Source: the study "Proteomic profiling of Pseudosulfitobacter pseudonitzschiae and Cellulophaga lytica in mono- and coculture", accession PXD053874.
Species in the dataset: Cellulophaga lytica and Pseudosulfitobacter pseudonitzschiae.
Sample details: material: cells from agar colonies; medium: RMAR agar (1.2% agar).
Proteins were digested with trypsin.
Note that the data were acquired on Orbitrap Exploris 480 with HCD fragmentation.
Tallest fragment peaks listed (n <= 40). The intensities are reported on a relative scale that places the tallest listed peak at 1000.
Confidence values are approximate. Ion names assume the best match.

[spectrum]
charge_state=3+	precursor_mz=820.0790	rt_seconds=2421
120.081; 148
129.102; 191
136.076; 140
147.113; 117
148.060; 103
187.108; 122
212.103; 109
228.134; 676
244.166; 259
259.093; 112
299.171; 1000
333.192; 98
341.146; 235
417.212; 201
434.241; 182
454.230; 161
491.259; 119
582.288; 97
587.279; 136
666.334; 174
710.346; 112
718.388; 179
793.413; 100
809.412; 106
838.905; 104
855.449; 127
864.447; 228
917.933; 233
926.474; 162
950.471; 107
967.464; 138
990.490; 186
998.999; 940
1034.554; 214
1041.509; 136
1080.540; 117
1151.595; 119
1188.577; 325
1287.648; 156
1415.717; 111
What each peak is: y1 +K (147.113) | y2 +W (333.192) | y4 +SA (491.259) | y7 +GGI (718.388) | y8 +H (855.449) | y10 +DA (1041.509) | y11 +F (1188.577) | y12 +V (1287.648) | y13 +Q (1415.717) | y17++ (950.471) | y18++ +P (998.999) | b2 +IN (228.134) | b3 +A (299.171) | y1-H2O (129.102) | y18-NH3++ (990.490) | int(PN) (212.103) | int(PNE) (341.146) | int(PNEL) (454.230) | int(PNELQ) (582.288) | int(PNELQQ) (710.346) | imm. F (120.081) | imm. Y (136.076)
Best candidate: INAYPNELQQVFDAHGGISAWK
Match confidence: 99%
Modifications: none; Calculated monoisotopic mass: 2457.2077 Da; Matched intensity: 66%; Cleavages seen: 13 of 21; Protein match: Threonine synthase (Celly_0274, F0RH71); Protein positions: 38-59; Protein's organism: Cellulophaga lytica; Observed mass: 2457.215 Da; Order taken from the database: I1-N2, N6-Q9, D13-A14, G16-I18, S19-A20